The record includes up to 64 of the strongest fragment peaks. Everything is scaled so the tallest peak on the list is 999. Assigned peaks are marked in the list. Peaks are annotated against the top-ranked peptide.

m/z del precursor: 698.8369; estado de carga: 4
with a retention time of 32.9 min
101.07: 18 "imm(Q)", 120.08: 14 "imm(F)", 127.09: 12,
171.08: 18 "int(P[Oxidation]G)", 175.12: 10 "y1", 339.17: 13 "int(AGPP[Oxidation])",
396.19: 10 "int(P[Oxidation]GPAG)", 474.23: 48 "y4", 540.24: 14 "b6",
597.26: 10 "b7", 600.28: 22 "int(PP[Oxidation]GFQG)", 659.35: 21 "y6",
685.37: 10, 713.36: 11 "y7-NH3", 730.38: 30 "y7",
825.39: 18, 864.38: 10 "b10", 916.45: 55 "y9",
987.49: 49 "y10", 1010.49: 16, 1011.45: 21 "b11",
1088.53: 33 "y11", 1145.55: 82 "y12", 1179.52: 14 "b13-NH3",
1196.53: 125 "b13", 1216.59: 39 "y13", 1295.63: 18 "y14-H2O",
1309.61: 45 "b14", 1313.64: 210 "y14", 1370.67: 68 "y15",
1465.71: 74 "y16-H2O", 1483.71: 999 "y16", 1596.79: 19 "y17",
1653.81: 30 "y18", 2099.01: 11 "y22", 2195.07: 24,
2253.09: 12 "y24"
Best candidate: GEQGPAGPP[Oxidation]GFQGLP[Oxidation]GPAGTAGEAGKP[Oxidation]GER - 70%

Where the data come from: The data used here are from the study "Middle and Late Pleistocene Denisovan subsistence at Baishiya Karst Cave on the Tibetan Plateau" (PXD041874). Conditions of this sample: material: bone; setting: modern reference specimen. The proteins had been digested by trypsin. The mass spectrometer was Orbitrap Exploris 480.